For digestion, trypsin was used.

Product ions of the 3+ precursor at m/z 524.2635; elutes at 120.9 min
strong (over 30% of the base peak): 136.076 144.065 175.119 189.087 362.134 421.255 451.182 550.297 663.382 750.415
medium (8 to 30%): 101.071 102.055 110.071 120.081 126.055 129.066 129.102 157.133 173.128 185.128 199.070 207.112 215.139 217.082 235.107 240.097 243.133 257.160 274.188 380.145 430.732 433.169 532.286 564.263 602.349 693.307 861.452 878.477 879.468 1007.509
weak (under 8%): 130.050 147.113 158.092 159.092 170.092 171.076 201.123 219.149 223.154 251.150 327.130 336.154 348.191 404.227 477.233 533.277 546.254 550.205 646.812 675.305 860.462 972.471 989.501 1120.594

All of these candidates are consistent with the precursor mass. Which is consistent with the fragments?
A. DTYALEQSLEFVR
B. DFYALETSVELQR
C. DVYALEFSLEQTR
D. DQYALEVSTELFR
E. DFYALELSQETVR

Answer: A
Matched ions (b and y): 14 for A, 1 for B, 3 for C, 1 for D and 2 for E.

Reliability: very strong
Labelled peaks:
* 101.071 = Q immonium
* 102.055 = E immonium
* 120.081 = F immonium
* 136.076 = Y immonium
* 157.133 = internal AL-CO
* 158.092 = y1-NH3
* 173.128 = internal SL-CO
* 175.119 = y1
* 185.128 = internal AL
* 189.087 = a2
* 199.070 = b2-H2O
* 201.123 = internal SL
* 207.112 = internal YA-CO
* 215.139 = internal LE-CO
* 217.082 = b2
* 235.107 = internal YA
* 243.133 = internal LE
* 257.160 = y2-NH3
* 274.188 = y2
* 336.154 = internal TYA
* 348.191 = internal YAL
* 362.134 = b3-H2O
* 380.145 = b3
* 404.227 = y3-NH3
* 421.255 = y3
* 430.732 = y7-H2O^2
* 433.169 = b4-H2O
* 451.182 = b4
* 477.233 = internal YALE
* 532.286 = y4-H2O
* 533.277 = y4-NH3
* 546.254 = b5-H2O
* 550.297 = y4
* 564.263 = b5
* 663.382 = y5
* 693.307 = b6
* 750.415 = y6
* 860.462 = y7-H2O
* 861.452 = y7-NH3
* 878.477 = y7
* 989.501 = y8-H2O
* 1007.509 = y8
* 1120.594 = y9